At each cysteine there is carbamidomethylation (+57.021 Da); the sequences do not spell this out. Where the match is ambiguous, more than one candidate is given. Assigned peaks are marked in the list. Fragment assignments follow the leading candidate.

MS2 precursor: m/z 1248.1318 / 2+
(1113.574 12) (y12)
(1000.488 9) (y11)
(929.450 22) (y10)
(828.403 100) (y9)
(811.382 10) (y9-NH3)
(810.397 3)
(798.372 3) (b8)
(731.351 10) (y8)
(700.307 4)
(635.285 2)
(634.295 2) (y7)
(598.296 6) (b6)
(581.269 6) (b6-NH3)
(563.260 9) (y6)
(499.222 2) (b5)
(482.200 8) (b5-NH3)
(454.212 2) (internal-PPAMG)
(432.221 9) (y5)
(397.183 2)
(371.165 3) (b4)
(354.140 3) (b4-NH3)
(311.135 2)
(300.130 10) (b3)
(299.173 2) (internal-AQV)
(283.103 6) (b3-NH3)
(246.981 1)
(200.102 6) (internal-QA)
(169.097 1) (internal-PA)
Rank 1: NGQAQVAESGLDLVLATPPAMGGNGK
Estimated confidence: 99%
PTMs: none; Mass error: +0.2 ppm; Matched intensity: 94%; Source protein: Organic hydroperoxide resistance protein (ohr, Q5LX35); Organism: Ruegeria pomeroyi; Neutral mass: 2494.249 Da; Order not shown by the fragments: N1-Q3, A7-E8, S9-V14, G22-K26

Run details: The study's record names Alteromonas macleodii and Ruegeria pomeroyi DSS-3. Experimental condition: strain: DSS-3; material: cells; medium: acetate. Peptides were generated by digestion with trypsin. MS used: Orbitrap Fusion.